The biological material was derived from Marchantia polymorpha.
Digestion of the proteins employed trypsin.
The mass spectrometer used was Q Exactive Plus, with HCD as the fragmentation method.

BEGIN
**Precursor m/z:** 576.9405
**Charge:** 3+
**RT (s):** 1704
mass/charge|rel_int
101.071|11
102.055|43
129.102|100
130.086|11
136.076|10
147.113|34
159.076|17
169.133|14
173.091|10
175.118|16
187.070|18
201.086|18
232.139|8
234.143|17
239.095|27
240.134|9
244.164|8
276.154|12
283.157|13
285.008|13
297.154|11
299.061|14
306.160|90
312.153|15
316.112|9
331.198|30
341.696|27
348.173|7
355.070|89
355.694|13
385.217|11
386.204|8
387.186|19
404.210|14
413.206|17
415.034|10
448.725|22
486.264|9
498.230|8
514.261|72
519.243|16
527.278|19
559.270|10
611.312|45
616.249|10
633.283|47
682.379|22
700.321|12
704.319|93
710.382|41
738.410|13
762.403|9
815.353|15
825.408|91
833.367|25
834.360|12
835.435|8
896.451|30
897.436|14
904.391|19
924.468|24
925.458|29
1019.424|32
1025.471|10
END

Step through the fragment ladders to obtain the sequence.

Neutral precursor mass: 1727.800 Da, from m/z 576.9405 at charge 3+.

For the y series, read from the C-terminus and start from water plus a proton (19.018):
y1 147.113: +128.095 = K
y2 276.154: +129.041 = E
y3 404.210: +128.056 = Q
y4 519.243: +115.033 = D
y5 633.283: +114.040 = N
y6 704.319: +71.036 = A
y7 833.367: +129.048 = E
y8 904.391: +71.024 = A
y9 1019.424: +115.033 = D
Delta (MH+ - last y): 709.38 = a gap, not read here

b-ion ladder, read starting at the N-terminus, from a single proton (1.007):
b(n) 385.217: +384.210 = a gap, not read here
b(n) 514.261: +129.044 = E
b(n) 611.312: +97.051 = P
b(n) 710.382: +99.070 = V
b(n) 825.408: +115.026 = D
b(n) 896.451: +71.043 = A

From these steps alone: [384.210]EPVDAEANDQEK.

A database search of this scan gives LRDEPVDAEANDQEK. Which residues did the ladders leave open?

- LRD: calculated 384.212, observed 384.210
The whole peptide comes to 1727.796 Da, against 1727.800 measured.

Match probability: 99%
Fragment annotation:
ion	m/z
imm(Q)	101.071
imm(E)	102.055
y1-H2O	129.102
y1-NH3	130.086
y1	147.113
DA-CO internal	159.076
AE-CO internal	173.091
DA internal	187.070
AE internal	201.086
y2	276.154
b5-H2O++	297.154
b5++	306.160
PVD internal	312.153
DAE internal	316.112
b6++	355.694
b3	385.217
y3-H2O	386.204
y3-NH3	387.186
y3	404.210
b7++	413.206
b8++	448.725
a4	486.264
RDEP internal	498.230
b4	514.261
y4	519.243
b5	611.312
y5-NH3	616.249
y5	633.283
y6	704.319
b6	710.382
y7-H2O	815.353
b7	825.408
y7	833.367
b8	896.451
y8	904.391
y9	1019.424